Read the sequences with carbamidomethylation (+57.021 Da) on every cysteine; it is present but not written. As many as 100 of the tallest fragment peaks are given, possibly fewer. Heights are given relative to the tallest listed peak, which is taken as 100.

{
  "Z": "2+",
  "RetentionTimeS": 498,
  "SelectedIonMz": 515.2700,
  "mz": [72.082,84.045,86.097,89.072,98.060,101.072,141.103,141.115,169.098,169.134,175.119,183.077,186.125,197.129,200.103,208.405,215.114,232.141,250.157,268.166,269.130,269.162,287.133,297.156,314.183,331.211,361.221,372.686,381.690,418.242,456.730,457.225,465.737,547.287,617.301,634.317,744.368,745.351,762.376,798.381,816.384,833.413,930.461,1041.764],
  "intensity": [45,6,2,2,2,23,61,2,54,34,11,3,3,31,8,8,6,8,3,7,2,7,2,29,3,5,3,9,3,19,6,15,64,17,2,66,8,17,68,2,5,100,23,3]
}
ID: no confident match
Observed mass: 1028.525 Da

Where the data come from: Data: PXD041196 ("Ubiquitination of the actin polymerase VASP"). Organism of origin: Homo sapiens. Conditions of this sample: strain: HEK293; material: immunoprecipitated Myc-VASP gel band; genotype: overexpression of Myc-tagged human VASP; treatment: MG-132; dose: 10 µM; time: 1 h; extract: Myc immunoprecipitation. Enzymatic digestion was performed using trypsin. How were the spectra acquired? On Q Exactive HF, using HCD.